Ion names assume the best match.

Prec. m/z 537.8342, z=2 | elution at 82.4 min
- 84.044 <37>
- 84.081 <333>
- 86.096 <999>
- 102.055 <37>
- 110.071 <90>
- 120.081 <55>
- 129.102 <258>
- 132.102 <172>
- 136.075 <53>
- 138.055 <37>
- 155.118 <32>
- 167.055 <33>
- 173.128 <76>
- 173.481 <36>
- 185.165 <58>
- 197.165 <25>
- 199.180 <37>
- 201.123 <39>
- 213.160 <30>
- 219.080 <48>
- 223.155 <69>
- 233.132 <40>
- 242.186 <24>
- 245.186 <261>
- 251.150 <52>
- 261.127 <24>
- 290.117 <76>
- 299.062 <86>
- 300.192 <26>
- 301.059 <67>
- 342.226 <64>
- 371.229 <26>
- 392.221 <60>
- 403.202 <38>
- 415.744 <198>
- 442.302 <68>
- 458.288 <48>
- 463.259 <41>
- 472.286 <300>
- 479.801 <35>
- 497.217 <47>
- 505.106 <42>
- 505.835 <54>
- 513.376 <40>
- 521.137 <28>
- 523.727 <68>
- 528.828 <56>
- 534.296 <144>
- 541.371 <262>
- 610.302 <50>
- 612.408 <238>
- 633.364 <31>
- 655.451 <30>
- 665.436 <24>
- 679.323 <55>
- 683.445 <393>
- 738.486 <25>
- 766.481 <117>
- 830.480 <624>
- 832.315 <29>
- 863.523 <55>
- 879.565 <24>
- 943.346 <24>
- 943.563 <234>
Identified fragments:
ion	m/z
imm K-NH3	84.081
imm L/I	86.096
y1	132.102
internal LS-CO	173.128
internal LV-CO	185.165
internal LS	201.123
internal LV	213.160
internal AM(ox)	219.080
internal M(ox)L-CO	233.132
b2	242.186
y2	245.186
internal M(ox)L	261.127
internal AAM(ox)	290.117
internal SLV	300.192
b7++	342.226
internal SLVA	371.229
y3	392.221
internal AAM(ox)L	403.202
b8++	415.744
b4	442.302
y4	463.259
b9++	472.286
p-CH4SO++	505.835
a5	513.376
p-H2O++	528.828
y5	534.296
b5	541.371
b6	612.408
y6	633.364
a7	655.451
b7-H2O	665.436
b7	683.445
b8-CH4SO	766.481
b8	830.480
b9-CH4SO	879.565
b9	943.563
Best hit: KLSLVAAM(ox)LL
Confidence: 0.99
Formula: C49H91N11O13S
Calculated mass: 1073.6519 Da
Cleavages seen: 7 of 9
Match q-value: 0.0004
Protein match: Endoplasmic reticulum chaperone BiP (HSPA5, P11021)
Protein's organism: Homo sapiens
Observed mass: 1073.654 Da

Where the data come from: The analysed material came from Homo sapiens. Sample details: run type: fraction series; strain: SK-N-MC expressing HLA-A*02:01; material: cells; health: Ewing sarcoma; treatment: interferon gamma; dose: 100 IU/mL; time: 24 h; extract: HLA class I peptides (bb7.2 immunoprecipitation); fraction: 7. Digestion protocol: none (no protease). Tandem mass spectra were obtained on Orbitrap Fusion by means of HCD fragmentation.